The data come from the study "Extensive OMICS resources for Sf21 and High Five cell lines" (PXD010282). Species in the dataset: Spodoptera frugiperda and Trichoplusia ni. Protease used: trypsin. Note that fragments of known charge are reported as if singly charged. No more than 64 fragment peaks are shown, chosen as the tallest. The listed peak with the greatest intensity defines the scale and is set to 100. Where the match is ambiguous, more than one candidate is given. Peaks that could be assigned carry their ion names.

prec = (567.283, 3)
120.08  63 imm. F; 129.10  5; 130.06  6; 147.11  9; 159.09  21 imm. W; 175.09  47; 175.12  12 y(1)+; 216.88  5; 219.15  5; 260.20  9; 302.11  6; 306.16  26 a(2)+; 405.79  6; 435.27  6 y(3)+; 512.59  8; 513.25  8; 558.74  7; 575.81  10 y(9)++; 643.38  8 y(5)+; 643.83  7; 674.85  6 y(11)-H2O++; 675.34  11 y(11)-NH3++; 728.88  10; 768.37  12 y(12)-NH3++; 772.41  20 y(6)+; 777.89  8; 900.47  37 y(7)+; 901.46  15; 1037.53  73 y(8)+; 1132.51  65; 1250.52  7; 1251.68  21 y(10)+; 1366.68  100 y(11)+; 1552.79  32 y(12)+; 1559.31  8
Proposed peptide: FWDTLHQEHAFLR
Conf.: 99%
Chemical formula: C80H110N22O20
Calculated monoisotopic mass: 1698.8267 Da
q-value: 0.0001
Protein match: Carboxylic ester hydrolase (LOC113500905, A0A7E5WAE0)
Location: 528-540
Stretches of unproven order: H9-A10, F11-L12